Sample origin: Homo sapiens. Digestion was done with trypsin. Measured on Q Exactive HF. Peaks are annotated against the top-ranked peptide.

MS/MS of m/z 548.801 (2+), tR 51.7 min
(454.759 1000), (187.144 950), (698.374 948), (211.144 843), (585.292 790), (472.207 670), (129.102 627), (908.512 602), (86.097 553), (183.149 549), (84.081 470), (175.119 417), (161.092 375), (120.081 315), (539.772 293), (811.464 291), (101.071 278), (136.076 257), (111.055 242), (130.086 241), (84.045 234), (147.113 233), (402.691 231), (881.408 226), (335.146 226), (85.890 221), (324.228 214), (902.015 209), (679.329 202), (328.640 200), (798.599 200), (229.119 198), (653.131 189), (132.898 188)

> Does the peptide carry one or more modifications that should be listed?
Yes, it is modified: carbamidomethylation on C8.

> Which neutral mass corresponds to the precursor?
The m/z less the proton mass (1.00728), all multiplied by 2, is 1095.587 Da.

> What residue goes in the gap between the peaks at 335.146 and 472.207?
The match is histidine (H): gap 137.061, residue mass 137.059.

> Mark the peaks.
- y1 +R, 175.119
- y2 +C[+57.0215], 335.146
- y3 +H, 472.207
- y4 +I, 585.292
- y5 +L, 698.374
- y6 +L, 811.464
- y7 +P, 908.512
- y7^2, 454.759
- a2, 161.092
- internal PL-CO, 183.149
- internal PL, 211.144
- internal PLL, 324.228
- imm. L/I, 86.097

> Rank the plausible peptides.
STPLLIHC[+57.0215]R (99%)

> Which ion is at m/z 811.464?
m/z 811.464 is assigned as y6, that is, the last 6 residues (LLIHCR), charge 1+.

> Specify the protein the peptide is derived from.
Receptor-type tyrosine-protein phosphatase C (PTPRC, P08575), residues 1162 to 1170.